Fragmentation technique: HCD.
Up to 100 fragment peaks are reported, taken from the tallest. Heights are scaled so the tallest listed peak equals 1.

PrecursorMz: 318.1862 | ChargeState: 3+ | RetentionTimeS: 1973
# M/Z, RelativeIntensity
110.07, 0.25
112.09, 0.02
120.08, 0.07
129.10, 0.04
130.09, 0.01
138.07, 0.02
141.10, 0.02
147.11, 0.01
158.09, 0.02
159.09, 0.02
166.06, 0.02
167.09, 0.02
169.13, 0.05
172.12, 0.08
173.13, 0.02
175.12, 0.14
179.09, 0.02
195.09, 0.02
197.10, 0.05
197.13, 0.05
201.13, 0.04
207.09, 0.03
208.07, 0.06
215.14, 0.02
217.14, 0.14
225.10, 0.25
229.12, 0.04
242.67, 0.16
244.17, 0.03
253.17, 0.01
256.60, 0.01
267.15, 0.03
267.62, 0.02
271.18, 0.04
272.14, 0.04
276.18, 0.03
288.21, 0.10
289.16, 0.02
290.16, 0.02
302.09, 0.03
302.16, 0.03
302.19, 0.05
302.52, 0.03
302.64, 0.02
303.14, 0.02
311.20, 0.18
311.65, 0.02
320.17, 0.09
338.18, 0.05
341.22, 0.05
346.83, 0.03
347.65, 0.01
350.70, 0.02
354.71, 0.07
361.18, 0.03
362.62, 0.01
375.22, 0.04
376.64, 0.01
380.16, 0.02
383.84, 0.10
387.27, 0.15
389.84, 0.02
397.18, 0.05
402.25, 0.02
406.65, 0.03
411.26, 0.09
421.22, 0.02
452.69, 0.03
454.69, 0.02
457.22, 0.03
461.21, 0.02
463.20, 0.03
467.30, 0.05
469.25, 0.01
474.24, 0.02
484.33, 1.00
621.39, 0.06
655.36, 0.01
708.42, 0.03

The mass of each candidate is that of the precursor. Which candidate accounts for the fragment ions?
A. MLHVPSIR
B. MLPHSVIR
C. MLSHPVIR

MLSHPVIR, choice C. Matches (b and y ions) = 5 for A, 6 for B and 10 for C.

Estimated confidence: secure
Fragment assignments: 110.07 -> H immonium, 112.09 -> R-17 immonium, 158.09 -> y1-17, 169.13 -> internal PV-28, 173.13 -> internal LS-28, 175.12 -> y1, 197.10 -> internal SH-28, 197.13 -> internal PV, 201.13 -> internal LS, 207.09 -> internal SH-18, 217.14 -> a2, 225.10 -> internal SH, 242.67 -> y4^2, 271.18 -> y2-17, 288.21 -> y2, 311.20 -> y5^2, 320.17 -> internal LSH-18, 338.18 -> internal LSH, 354.71 -> y6^2, 387.27 -> y3, 402.25 -> y7-18^2, 411.26 -> y7^2, 421.22 -> internal SHPV, 467.30 -> y4-17, 484.33 -> y4, 621.39 -> y5, 708.42 -> y6